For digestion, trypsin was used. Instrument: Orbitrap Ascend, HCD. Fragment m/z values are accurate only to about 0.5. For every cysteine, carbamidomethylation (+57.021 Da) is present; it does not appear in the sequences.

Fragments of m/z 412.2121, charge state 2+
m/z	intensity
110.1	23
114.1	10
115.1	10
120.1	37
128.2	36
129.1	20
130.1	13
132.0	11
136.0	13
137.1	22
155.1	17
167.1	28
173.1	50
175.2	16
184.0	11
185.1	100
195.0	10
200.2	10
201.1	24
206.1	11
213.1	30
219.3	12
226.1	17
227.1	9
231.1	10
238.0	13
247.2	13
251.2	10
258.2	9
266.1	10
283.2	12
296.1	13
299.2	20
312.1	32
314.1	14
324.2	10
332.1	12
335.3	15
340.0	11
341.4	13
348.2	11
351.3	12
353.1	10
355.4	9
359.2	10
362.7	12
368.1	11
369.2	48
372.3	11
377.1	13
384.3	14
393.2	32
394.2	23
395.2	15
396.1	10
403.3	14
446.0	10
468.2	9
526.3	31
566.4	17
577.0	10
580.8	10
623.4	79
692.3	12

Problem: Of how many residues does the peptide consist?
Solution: The peptide is 7 residues long.

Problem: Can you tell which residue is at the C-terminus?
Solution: Arginine (R)

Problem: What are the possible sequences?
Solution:
* VTPDPER[Label:13C(6)15N(4)]: almost certain, 99%

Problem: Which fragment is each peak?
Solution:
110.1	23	?
114.1	10	?
115.1	10	?
120.1	37	?
128.2	36	?
129.1	20	?
130.1	13	?
132.0	11	?
136.0	13	?
137.1	22	?
155.1	17	?
167.1	28	y1-H2O
173.1	50	a2
175.2	16	?
184.0	11	?
185.1	100	y1
195.0	10	?
200.2	10	?
201.1	24	b2
206.1	11	?
213.1	30	?
219.3	12	?
226.1	17	?
227.1	9	?
231.1	10	?
238.0	13	?
247.2	13	?
251.2	10	?
258.2	9	?
266.1	10	?
283.2	12	?
296.1	13	?
299.2	20	?
312.1	32	y5^2
314.1	14	y2
324.2	10	?
332.1	12	?
335.3	15	?
340.0	11	?
341.4	13	?
348.2	11	?
351.3	12	?
353.1	10	?
355.4	9	?
359.2	10	?
362.7	12	y6^2
368.1	11	?
369.2	48	?
372.3	11	?
377.1	13	?
384.3	14	?
393.2	32	?
394.2	23	?
395.2	15	?
396.1	10	?
403.3	14	parent-H2O^2
446.0	10	?
468.2	9	?
526.3	31	y4
566.4	17	?
577.0	10	?
580.8	10	?
623.4	79	y5
692.3	12	?

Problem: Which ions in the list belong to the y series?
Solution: y1, y2, y4, y5 and y6.